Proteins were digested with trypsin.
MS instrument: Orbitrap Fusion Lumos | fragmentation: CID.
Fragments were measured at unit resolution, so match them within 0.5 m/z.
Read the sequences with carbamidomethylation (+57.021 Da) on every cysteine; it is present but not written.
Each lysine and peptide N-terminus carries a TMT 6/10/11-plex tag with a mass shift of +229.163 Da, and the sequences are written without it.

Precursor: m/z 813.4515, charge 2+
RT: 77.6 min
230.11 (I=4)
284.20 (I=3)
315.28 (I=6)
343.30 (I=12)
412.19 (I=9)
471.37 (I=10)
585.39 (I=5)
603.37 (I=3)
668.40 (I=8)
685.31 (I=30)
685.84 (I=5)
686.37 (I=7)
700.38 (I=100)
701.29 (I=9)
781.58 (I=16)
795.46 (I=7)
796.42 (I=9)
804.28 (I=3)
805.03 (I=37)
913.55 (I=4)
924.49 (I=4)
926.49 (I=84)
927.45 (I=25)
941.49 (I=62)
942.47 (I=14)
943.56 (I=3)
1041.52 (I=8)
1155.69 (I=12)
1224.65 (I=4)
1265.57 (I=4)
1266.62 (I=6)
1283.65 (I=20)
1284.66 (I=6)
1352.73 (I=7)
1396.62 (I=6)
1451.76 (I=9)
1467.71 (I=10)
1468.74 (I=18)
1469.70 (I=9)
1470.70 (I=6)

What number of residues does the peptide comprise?
11 residues in total.

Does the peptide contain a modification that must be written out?
No.

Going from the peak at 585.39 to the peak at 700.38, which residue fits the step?
A difference of 114.99 is observed; it matches aspartate (D), residue mass 115.03.

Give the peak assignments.
700.38 b4, 926.49 y7, 941.49 b6, 685.31 y5, 927.45 y7 iso1, 1283.65 y10, 942.47 b6 iso1, 1155.69 y9, 343.30 b1, 471.37 b2, 701.29 b4 iso1, 796.42 b5-NH3 or y6-NH3, 1451.76 b10, 1041.52 y8, 668.40 y5-NH3, 1352.73 b9, 315.28 a1, 1284.66 y10 iso1, 1266.62 y10-NH3, 585.39 b3, 913.55 a6, 1224.65 b8, 924.49 b6-NH3, 1265.57 y10-H2O

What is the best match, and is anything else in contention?
1. LQNDIQPWQVR: 99%

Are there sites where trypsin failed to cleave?
No missed sites.